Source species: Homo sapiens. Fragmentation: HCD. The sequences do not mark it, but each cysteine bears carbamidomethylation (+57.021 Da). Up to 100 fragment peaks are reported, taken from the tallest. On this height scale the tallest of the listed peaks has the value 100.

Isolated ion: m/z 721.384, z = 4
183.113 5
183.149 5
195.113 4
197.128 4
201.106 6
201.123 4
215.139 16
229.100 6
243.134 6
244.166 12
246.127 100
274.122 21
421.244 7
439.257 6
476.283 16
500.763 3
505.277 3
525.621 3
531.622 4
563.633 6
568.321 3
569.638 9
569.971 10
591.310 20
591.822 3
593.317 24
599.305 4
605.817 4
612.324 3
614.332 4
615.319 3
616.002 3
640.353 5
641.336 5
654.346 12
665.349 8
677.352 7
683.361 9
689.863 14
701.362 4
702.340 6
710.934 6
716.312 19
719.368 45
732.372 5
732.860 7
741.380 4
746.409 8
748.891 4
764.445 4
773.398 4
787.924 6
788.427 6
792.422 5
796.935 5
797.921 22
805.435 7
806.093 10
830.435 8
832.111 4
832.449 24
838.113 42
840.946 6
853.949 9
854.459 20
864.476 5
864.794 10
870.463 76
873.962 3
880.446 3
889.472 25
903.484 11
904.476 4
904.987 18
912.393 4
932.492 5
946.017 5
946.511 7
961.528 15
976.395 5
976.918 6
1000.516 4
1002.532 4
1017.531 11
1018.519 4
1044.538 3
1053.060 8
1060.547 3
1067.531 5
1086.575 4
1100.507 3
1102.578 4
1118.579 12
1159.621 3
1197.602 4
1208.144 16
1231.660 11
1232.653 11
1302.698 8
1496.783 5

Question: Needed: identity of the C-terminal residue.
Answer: Residue: arginine (R).

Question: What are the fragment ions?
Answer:
mz,ion
476.283,y4+
591.310,y5+ +D
719.368,y6+ +Q
832.449,y7+ +I
903.484,y8+ +A
1017.531,y9+ +N
1118.579,y10+ +T
1231.660,y11+ +L
1302.698,y12+ +A
1496.783,y14+ +GH
748.891,y14++
805.435,y15++ +L
873.962,y16++ +H
1002.532,y19++ +GSL
1053.060,y20++ +T
1102.578,y21++ +V
1159.621,y22++ +N
1208.144,y23++ +P
838.113,y24+++ +P
870.463,y25+++ +P
274.122,b2+ +CI
701.362,y6-H2O+
702.340,y6-NH3+
1000.516,y9-NH3+
500.763,y9-NH3++
796.935,y15-NH3++
1044.538,y20-NH3++
246.127,a2+
183.113,internal VT-H2O
195.113,internal PP
197.128,internal LT-H2O
201.123,internal VT
215.139,internal LT
505.277,internal PPPNV
1232.653,y11+ isotope

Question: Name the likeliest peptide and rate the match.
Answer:
1) CIPPPNVTGSLHLGHALTNAIQDSLTR, 99%